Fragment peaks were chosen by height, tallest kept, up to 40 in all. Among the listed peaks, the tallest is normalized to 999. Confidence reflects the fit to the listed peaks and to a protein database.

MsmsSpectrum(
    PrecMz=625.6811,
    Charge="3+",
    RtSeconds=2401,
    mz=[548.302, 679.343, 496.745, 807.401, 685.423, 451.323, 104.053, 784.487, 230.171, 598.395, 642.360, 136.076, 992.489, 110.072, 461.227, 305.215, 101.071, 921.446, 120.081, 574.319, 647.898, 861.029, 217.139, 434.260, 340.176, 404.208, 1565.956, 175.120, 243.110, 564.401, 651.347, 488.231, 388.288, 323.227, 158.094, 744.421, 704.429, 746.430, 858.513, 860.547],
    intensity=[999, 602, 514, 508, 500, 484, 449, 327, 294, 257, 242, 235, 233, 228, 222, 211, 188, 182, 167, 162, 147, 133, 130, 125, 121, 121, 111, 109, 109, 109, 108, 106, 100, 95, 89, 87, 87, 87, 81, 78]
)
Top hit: [+304.2071]-ENMQNAVVSFK[+304.2071] (confidence 99%)
PTMs: a TMTpro tag on the N-terminus and a TMTpro tag on K11; Chemical formula: C70[13C]14H137N17[15N]4O24S; Calculated monoisotopic mass: 1874.0217 Da; Explained intensity: 60%; Bonds covered: 10 of 10; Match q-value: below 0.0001; Protein match: Inactive phospholipase C-like protein 2 (Plcl2, Q8K394); Protein positions: 936-946; Observed mass: 1874.021 Da; Residues whose order the peaks leave open: none
Fragment matches: {"101.071": "imm(Q)", "104.053": "imm(M)", "120.081": "imm(F)", "243.110": "int(QN)", "305.215": "tag ion", "434.260": "b1", "451.323": "y1", "548.302": "b2", "598.395": "y2", "651.347": "a3", "679.343": "b3", "685.423": "y3", "784.487": "y4", "807.401": "b4", "921.446": "b5", "992.489": "b6"}

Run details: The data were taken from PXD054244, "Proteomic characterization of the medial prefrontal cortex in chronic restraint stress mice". Organism(s): Mus musculus. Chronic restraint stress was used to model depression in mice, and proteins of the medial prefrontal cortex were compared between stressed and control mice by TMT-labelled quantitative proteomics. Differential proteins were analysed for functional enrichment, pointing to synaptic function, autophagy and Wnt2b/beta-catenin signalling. Sample conditions: material: medial prefrontal cortex. The protease here was trypsin. Measured on Orbitrap Fusion Lumos.